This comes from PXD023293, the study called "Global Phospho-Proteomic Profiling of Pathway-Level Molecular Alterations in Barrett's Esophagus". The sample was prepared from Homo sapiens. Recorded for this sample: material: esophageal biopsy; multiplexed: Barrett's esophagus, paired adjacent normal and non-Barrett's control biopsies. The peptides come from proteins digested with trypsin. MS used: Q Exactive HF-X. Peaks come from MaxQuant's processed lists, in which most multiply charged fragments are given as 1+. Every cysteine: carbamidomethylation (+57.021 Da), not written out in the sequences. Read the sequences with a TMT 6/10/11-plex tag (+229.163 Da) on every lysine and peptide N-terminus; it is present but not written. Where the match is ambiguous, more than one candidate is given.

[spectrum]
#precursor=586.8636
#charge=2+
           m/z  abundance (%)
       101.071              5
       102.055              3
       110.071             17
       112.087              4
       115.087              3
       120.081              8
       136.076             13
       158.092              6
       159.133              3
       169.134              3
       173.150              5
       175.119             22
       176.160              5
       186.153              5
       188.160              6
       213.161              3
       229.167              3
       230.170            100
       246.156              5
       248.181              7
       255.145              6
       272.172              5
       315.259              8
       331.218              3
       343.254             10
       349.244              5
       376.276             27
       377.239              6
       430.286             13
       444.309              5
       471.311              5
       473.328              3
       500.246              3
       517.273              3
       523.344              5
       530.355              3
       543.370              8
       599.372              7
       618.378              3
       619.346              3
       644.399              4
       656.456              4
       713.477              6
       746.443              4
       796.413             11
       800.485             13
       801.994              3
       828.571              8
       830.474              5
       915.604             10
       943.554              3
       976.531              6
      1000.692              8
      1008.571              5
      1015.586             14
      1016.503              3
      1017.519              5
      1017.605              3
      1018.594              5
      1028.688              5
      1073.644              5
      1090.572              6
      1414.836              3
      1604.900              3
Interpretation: LSIIGPTSR
ID confidence: 98%
Chemical formula: C49[13C]4H94N13[15N]O15
Monoisotopic mass: 1171.7128 Da
Explained intensity: 39%
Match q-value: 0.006
Protein: Mitogen-activated protein kinase kinase kinase 2 (MAP3K2, Q9Y2U5)
Protein positions: 152-160
Protein's organism: Homo sapiens
Measured neutral mass: 1171.713 Da
Order not shown by the fragments: P6-S8
Peak assignments:
mz,ion
112.087,imm(R-NH3)
158.092,y1-NH3
175.119,y1
230.170,cleaved tag
315.259,a1
343.254,b1
430.286,b2
500.246,y5-NH3
517.273,y5
543.370,b3
656.456,b4
713.477,b5
830.474,y8